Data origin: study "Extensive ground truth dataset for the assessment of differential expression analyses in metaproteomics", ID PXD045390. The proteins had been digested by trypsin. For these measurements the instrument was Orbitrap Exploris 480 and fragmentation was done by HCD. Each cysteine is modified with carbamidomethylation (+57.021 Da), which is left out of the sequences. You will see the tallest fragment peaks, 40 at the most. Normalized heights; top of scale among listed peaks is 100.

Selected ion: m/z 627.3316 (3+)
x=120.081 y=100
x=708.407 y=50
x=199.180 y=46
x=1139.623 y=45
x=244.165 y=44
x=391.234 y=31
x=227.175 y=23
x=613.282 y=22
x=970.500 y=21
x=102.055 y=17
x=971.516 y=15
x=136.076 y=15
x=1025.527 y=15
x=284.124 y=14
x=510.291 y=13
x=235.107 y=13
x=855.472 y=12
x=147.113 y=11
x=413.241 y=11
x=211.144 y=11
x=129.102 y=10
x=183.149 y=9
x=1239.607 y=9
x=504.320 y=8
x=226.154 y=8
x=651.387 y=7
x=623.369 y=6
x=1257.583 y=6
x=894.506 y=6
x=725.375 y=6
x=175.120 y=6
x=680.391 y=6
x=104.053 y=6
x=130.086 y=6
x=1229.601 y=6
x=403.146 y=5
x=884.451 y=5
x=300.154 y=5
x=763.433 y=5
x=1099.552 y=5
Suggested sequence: LIGEPLGTEDFGFIFPK
Probability correct: 99%
Mods: none; Chemical formula: C91H134N18O25; Precursor mass error: -2.0 ppm; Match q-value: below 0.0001; Measured neutral mass: 1878.973 Da; Residues the ladder does not order: G3-E4
Fragment assignments:
| m/z | ion |
|---|---|
| 102.055 | immonium E |
| 120.081 | immonium F |
| 129.102 | y(1)-18 |
| 130.086 | y(1)-17 |
| 147.113 | y(1) |
| 183.149 | internal PL-28 |
| 199.180 | a(2) |
| 211.144 | internal PL |
| 226.154 | y(2)-18 |
| 227.175 | b(2) |
| 244.165 | y(2) |
| 284.124 | internal GEP |
| 300.154 | internal IGE |
| 391.234 | y(3) |
| 403.146 | internal GTED |
| 413.241 | b(4) |
| 504.320 | y(4) |
| 510.291 | b(5) |
| 613.282 | internal PLGTED |
| 623.369 | b(6) |
| 651.387 | y(5) |
| 680.391 | b(7) |
| 708.407 | y(6) |
| 725.375 | y(13)-18(2+) |
| 763.433 | b(8)-18 |
| 855.472 | y(7) |
| 970.500 | y(8) |
| 1025.527 | b(10) |
| 1099.552 | y(9) |
| 1229.601 | b(12) |
| 1239.607 | y(11)-18 |